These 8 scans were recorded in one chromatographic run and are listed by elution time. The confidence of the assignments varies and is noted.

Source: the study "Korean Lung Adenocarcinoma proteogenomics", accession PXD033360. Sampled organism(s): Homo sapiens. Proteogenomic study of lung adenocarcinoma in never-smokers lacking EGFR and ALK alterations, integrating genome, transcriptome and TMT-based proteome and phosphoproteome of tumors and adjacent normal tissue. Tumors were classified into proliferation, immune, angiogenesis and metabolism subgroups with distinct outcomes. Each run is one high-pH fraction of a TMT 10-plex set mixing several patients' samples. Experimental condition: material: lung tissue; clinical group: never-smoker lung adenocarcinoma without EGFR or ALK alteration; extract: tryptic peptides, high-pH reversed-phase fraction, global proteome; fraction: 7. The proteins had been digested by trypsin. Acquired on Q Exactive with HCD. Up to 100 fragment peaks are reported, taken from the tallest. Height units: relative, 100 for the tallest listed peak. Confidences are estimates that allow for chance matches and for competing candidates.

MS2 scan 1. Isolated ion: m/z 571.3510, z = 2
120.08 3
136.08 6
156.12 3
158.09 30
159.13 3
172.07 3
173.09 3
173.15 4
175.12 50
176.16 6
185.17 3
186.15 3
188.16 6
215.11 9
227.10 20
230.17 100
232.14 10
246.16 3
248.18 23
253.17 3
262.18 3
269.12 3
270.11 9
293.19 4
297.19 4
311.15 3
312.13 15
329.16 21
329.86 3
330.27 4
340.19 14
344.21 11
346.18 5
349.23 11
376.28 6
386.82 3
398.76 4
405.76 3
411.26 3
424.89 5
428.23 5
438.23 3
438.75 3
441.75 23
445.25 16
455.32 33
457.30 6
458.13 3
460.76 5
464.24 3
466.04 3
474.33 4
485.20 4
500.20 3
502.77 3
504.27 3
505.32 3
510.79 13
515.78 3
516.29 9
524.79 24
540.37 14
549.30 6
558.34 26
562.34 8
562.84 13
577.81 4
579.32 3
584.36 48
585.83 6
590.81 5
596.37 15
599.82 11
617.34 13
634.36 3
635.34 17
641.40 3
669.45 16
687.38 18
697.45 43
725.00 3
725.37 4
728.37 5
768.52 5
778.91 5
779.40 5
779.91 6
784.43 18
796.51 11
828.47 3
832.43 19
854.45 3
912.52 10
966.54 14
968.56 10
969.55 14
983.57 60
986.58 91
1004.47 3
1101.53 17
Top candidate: K(tmt)PELVNGR
Assignment confidence: 0.90
Other candidates: none in contention
Formula: C47[13C]4H89N14[15N]O14
Assignments:
ion	m/z
y1-NH3	158.09
y1	175.12
y2-NH3	215.11
intact tag	230.17
y2	232.14
y3-NH3	329.16
a1	330.27
int(PEL)	340.19
y3	346.18
b4^2	349.23
b5^2	398.76
y4-NH3	428.23
y4	445.25
b2	455.32
y5	558.34
precursor-H2O^2	562.34
precursor-NH3^2	562.84
b3	584.36
a4	669.45
y6	687.38
b4	697.45
a5	768.52
y7	784.43
b5	796.51

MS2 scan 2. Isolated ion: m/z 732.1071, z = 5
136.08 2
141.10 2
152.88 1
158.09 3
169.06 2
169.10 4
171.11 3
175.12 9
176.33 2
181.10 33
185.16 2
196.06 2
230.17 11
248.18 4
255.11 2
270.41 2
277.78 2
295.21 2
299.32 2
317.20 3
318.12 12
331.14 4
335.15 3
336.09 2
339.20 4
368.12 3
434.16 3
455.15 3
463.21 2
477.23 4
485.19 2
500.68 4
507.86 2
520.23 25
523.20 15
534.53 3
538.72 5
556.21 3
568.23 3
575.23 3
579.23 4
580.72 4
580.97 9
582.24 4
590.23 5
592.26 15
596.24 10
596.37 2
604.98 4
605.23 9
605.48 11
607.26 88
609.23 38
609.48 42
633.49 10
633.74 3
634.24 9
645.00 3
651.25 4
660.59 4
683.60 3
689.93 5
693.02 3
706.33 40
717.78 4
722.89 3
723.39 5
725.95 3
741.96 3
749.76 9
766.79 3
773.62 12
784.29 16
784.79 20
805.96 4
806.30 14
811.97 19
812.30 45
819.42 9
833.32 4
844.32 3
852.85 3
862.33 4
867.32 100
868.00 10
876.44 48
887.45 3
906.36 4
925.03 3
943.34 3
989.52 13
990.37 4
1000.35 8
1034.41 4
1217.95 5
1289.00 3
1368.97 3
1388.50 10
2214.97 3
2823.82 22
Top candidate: (tmt)-SC(cam)DC(cam)DPM(ox)GSQDGGRC(cam)DSHDDPALGLVSGQC(cam)R at M+2
Assignment confidence: 0.75
Other candidates: (tmt)-SC(cam)DC(cam)DP(ox)MGSQDGGRC(cam)DSHDDPALGLVSGQC(cam)R at M+2 - 0.10; something else - 0.15
The site of the modification is ambiguous.
Assignments for the first candidate:
ion	m/z
y1-NH3	158.09
y1	175.12
intact tag	230.17
b1	317.20
y2-NH3	318.12
y2	335.15
int(PALG)	339.20
int(HDD)	368.12
int(DSHD)	455.15
y3	463.21
b2	477.23
y4	520.23
y5-NH3	590.23
b3	592.26
y5	607.26
y6	706.33
y7	819.42
b5	867.32
y8	876.44
y9	989.52

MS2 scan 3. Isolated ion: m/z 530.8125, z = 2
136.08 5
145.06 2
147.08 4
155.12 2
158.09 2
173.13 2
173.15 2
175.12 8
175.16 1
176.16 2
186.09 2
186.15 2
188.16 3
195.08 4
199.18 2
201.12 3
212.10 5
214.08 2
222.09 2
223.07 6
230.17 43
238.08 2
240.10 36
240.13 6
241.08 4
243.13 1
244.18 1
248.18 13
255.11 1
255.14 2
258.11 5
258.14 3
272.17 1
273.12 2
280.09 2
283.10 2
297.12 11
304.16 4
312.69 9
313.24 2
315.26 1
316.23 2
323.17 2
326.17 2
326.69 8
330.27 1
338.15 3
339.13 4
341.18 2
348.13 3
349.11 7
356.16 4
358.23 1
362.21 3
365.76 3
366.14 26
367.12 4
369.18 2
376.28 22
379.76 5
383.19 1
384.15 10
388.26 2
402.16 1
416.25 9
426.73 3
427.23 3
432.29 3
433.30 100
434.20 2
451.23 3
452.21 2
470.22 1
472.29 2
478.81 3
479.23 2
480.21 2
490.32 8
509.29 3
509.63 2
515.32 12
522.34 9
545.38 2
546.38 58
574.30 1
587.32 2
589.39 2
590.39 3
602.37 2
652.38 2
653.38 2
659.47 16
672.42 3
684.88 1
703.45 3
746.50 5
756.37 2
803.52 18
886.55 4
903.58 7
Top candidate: EQGSLLGK(tmt)
Assignment confidence: 0.99
Other candidates: none in contention
Formula: C43[13C]4H82N11[15N]O15
Assignments:
ion	m/z
int(GS)	145.06
int(QG-CO)	158.09
int(SL-CO)	173.13
int(QG)	186.09
int(SL)	201.12
intact tag	230.17
b2-H2O	240.10
int(GSL-H2O)	240.13
b2-NH3	241.08
int(QGS-H2O)	255.11
b2	258.11
int(GSL)	258.14
int(QGS)	273.12
b3-H2O	297.12
y1	376.28
b4-H2O	384.15
b4	402.16
y2	433.30
y3	546.38
y4	659.47
y5	746.50
y6	803.52

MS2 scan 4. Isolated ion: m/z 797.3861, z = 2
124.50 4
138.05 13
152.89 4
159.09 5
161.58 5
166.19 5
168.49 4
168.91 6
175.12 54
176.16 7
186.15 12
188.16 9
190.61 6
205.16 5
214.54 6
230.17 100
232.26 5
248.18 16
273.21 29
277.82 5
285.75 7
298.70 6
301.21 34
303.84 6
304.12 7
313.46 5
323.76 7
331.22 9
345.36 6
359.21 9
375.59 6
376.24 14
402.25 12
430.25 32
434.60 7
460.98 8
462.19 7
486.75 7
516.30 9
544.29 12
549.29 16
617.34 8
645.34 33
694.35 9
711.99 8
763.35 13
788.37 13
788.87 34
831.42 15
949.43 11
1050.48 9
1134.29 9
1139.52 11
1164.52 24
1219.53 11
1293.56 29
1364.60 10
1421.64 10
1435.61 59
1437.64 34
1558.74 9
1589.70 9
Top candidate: (tmt)-AQ(deam)NTWGC(cam)GNSLR
Assignment confidence: 0.99
Other candidates: none in contention
Formula: C63[13C]4H105N20[15N]O22S
Assignments:
ion	m/z
W immonium	159.09
y1	175.12
intact tag	230.17
a1	273.21
b1	301.21
a2	402.25
b2	430.25
a3	516.30
b3	544.29
a4	617.34
b4	645.34
y7	763.35
precursor-H2O^2	788.37
precursor-NH3^2	788.87
b5	831.42
y8	949.43
y9	1050.48
y10	1164.52
b9	1219.53
y11	1293.56

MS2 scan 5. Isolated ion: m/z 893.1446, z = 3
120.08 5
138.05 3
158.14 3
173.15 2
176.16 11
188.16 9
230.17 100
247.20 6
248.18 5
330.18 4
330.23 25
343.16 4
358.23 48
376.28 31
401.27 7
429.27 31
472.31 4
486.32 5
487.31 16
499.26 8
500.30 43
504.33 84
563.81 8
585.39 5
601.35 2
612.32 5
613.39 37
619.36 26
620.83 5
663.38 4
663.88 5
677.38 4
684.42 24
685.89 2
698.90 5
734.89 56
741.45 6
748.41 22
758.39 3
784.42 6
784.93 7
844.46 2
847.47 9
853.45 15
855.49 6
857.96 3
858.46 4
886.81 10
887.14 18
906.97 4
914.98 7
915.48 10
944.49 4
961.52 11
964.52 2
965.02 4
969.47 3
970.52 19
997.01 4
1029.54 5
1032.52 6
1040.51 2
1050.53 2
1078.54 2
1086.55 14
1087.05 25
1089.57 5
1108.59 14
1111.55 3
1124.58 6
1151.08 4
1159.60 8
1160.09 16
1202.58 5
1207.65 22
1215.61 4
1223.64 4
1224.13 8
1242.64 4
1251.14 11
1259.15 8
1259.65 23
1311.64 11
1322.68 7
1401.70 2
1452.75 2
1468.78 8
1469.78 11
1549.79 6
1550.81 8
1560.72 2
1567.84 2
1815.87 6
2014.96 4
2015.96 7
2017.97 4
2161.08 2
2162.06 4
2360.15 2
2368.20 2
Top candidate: (tmt)-QAALAGNDRNIDVFNVEDQK(tmt) at M+2
Assignment confidence: 0.99
Other candidates: none in contention
Formula: C109[13C]8H189N31[15N]2O38
Assignments:
ion	m/z
F immonium	120.08
intact tag	230.17
a1	330.23
int(NID)	343.16
b1	358.23
y1	376.28
a2	401.27
b2	429.27
a3	472.31
y2-H2O	486.32
y2-NH3	487.31
int(DRNI)	499.26
b3	500.30
y2	504.33
b9^2	563.81
a4	585.39
y3-H2O	601.35
b10-NH3^2	612.32
b4	613.39
y3	619.36
b10^2	620.83
b11^2	677.38
b5	684.42
b12^2	734.89
b6	741.45
y4	748.41
b13^2	784.42
b13^2 13C	784.93
y5	847.47
y12^2	853.45
b7	855.49
b14^2	857.96
b14^2 13C	858.46
precursor-NH3^3	886.81
precursor-NH3^3 13C	887.14
b15^2	914.98
b15^2 13C	915.48
y6-NH3	944.49
y6	961.52
b16^2	964.52
b16^2 13C	965.02
b8	970.52
b18^2	1086.55
b18^2 13C	1087.05
y7	1108.59
y19-NH3^2	1151.08
y19^2	1159.60
y19^2 13C	1160.09
y8	1207.65
b10-NH3	1223.64
y9	1322.68
b12	1468.78
b12 13C	1469.78
y11	1549.79
b13-NH3	1550.81
b13	1567.84

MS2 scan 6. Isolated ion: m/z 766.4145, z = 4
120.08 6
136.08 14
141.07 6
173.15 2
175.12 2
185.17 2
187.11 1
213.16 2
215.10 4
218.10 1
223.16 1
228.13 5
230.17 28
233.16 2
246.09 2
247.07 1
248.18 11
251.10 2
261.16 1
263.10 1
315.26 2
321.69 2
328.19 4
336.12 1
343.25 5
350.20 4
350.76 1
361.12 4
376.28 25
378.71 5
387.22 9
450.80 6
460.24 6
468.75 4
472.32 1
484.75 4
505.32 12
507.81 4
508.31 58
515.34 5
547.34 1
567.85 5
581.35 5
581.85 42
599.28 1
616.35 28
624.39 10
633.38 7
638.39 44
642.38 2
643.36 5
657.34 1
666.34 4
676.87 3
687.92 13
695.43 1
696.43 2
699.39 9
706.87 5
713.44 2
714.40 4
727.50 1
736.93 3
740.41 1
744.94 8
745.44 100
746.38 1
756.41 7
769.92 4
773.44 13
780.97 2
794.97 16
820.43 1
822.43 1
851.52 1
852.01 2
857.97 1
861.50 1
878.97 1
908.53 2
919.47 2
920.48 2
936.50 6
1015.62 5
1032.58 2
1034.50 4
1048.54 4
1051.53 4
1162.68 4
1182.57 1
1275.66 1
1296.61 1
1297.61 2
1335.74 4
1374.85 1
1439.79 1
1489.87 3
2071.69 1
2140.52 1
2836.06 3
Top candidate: (tmt)-LK(tmt)AEDFIVDVINM(ox)DYGMQEK(tmt) at M+1
Assignment confidence: 0.60
Other candidates: (tmt)-LK(tmt)AEDFIVDVINMDYGM(ox)QEK(tmt) at M+1 - 0.35
The site of the modification is ambiguous.
Assignments for the first candidate:
ion	m/z
F immonium	120.08
Y immonium	136.08
int(IV-CO)	185.17
int(VD-CO)	187.11
int(IV)	213.16
int(VD)	215.10
int(IN)	228.13
intact tag	230.17
int(FI-CO)	233.16
int(FI)	261.16
int(DF)	263.10
a1	315.26
int(IVD)	328.19
int(DYG)	336.12
b1	343.25
b2^2	350.76
y1	376.28
b4^2	450.80
y2	505.32
b5^2	508.31
b6^2	581.85
y3-NH3	616.35
y3	633.38
b7^2	638.39
b8^2	687.92
b9^2	745.44
b10^2	794.97
b11^2	851.52
b11^2 13C	852.01
b12^2	908.53
b5	1015.62
b6	1162.68
y8-CH4SO	1182.57
y9-CH4SO	1296.61
y9-CH4SO 13C	1297.61
b8	1374.85
b9	1489.87

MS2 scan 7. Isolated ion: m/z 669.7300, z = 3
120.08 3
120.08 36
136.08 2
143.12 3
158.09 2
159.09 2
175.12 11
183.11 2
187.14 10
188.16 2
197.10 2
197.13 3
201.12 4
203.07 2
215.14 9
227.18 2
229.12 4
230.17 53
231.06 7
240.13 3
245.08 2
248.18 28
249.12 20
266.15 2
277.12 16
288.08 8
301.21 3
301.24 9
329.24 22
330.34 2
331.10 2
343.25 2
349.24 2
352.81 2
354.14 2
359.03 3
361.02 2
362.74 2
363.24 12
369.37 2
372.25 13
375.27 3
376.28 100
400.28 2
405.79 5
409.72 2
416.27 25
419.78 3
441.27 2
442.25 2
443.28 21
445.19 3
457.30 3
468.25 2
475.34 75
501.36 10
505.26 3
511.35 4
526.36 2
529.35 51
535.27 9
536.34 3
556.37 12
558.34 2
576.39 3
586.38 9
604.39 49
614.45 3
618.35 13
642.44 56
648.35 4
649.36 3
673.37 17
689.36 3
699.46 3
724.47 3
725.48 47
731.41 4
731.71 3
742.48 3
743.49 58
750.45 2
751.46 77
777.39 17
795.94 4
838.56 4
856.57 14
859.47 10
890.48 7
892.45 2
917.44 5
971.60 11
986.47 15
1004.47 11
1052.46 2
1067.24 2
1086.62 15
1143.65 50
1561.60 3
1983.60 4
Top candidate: (tmt)-VSILTIDDGIFEVK(tmt)
Assignment confidence: 0.99
Other candidates: none in contention
Formula: C87[13C]8H157N17[15N]2O27
Peptide ends: one end was not made by the enzyme
Assignments:
ion	m/z
F immonium	120.08
int(SI-H2O)	183.11
int(LT-CO)	187.14
int(LT-H2O)	197.13
int(SI)	201.12
int(DD-CO)	203.07
int(LT)	215.14
int(IL)	227.18
int(ID)	229.12
intact tag	230.17
int(DD)	231.06
int(FE-CO)	249.12
int(FE)	277.12
int(DDG)	288.08
a1	301.24
b1	329.24
y1	376.28
b2	416.27
int(TIDD)	445.19
y2	475.34
a3	501.36
b3-H2O	511.35
b3	529.35
y3-H2O	586.38
y3	604.39
a4	614.45
b4	642.44
b5-H2O	725.48
y11-NH3^2	731.41
b5	743.49
y4	751.46
b6-H2O	838.56
b6	856.57
b7	971.60
b8	1086.62
b9	1143.65

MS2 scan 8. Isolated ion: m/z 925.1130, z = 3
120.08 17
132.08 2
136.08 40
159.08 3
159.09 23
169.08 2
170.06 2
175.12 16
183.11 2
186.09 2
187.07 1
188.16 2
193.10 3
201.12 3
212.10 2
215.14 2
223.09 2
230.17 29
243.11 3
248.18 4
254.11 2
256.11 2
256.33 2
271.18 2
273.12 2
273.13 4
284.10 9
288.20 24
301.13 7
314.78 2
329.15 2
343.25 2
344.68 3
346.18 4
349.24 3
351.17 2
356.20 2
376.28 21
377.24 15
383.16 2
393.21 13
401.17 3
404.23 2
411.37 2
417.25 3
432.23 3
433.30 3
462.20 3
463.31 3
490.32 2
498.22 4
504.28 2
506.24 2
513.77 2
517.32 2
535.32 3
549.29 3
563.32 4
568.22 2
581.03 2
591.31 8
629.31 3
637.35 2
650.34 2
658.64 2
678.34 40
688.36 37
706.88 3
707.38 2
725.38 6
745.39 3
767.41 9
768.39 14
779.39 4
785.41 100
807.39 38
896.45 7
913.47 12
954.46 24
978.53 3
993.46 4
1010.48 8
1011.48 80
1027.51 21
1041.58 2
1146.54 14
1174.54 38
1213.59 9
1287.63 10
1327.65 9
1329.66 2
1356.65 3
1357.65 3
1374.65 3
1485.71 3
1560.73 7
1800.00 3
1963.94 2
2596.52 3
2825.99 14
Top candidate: (tmt)-FWDEFGYLSANWNQPPSSELR at M+1
Assignment confidence: 0.99
Other candidates: none in contention
Formula: C126[13C]4H179N30[15N]O37
Assignments:
ion	m/z
F immonium	120.08
Y immonium	136.08
int(SA)	159.08
W immonium	159.09
y1	175.12
int(LS-H2O)	183.11
int(AN)	186.09
int(LS)	201.12
intact tag	230.17
int(NQ)	243.11
y2-NH3	271.18
int(SAN)	273.12
int(NW-CO)	273.13
y2	288.20
int(NW)	301.13
y6^2	344.68
a1	349.24
b1	377.24
y7^2	393.21
int(PSSE)	401.17
y3	417.25
int(PPSSE)	498.22
y4	504.28
a2	535.32
b2	563.32
y5	591.31
a3	650.34
b3	678.34
y6	688.36
y7-H2O	767.41
y7-NH3	768.39
a4	779.39
y7	785.41
b4	807.39
y8-NH3	896.45
y8	913.47
b5	954.46
b6-H2O	993.46
y9-NH3	1010.48
b6	1011.48
y9	1027.51
a7	1146.54
b7	1174.54
y10	1213.59
b8	1287.63
y11	1327.65
b9-H2O	1356.65
b9-H2O 13C	1357.65
b9	1374.65
y13	1485.71